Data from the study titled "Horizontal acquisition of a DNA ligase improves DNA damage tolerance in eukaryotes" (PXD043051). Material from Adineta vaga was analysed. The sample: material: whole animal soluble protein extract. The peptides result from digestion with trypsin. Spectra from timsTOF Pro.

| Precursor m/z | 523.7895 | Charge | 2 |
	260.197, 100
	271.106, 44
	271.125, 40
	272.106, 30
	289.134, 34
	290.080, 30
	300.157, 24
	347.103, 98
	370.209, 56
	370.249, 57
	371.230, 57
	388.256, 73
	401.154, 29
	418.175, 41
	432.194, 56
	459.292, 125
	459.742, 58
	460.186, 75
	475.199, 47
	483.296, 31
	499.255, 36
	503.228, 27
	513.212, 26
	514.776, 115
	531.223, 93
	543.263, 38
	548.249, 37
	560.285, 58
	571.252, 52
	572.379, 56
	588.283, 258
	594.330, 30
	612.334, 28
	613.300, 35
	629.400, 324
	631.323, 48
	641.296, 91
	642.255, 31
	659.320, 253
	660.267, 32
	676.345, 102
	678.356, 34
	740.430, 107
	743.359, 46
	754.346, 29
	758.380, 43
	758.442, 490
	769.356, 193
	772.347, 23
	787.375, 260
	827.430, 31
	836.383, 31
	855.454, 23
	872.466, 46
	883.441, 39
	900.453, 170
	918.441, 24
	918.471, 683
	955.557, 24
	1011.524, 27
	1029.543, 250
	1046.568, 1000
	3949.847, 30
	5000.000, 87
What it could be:
1. KC(+57.02)EGIAQLK, 0.50
2. KC(+57.02)EGLAQLK, 0.50
Measured neutral mass: 1045.564 Da
Ions assigned, taking the likeliest candidate:
m/z 260.197: y2
m/z 388.256: y3
m/z 459.292: y4
m/z 572.379: y5
m/z 629.400: y6
m/z 758.442: y7
m/z 918.471: y8
m/z 459.742: y8(2+)
m/z 289.134: b2
m/z 418.175: b3
m/z 475.199: b4
m/z 588.283: b5
m/z 659.320: b6
m/z 787.375: b7
m/z 900.453: b8
m/z 370.249: y3-H2O
m/z 371.230: y3-NH3
m/z 740.430: y7-H2O
m/z 271.125: b2-H2O
m/z 272.106: b2-NH3
m/z 401.154: b3-NH3
m/z 571.252: b5-NH3
m/z 769.356: b7-H2O
m/z 883.441: b8-NH3
m/z 560.285: a5
m/z 631.323: a6
m/z 872.466: a8
m/z 514.776: p-H2O(2+)
m/z 1046.568: p
m/z 290.080: int. C(+57.02)E
m/z 300.157: int. EGI
m/z 347.103: int. C(+57.02)EG
m/z 370.209: int. GIAQ
m/z 460.186: int. C(+57.02)EGI